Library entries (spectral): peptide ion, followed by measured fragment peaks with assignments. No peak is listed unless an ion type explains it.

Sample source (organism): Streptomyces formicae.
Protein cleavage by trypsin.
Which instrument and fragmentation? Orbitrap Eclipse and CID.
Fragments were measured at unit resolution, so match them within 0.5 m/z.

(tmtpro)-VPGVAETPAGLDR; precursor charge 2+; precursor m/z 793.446
376.27 / 130 a1
404.26 / 342 b1
405.09 / 19 b1 13C
628.47 / 21 y6
657.38 / 44 b4
729.37 / 70 y7
784.40 / 49 precursor-H2O++
857.52 / 51 b6
929.48 / 53 y9
958.61 / 21 b7
1182.65 / 999 y12
1411.79 / 62 b12
Reliability: secure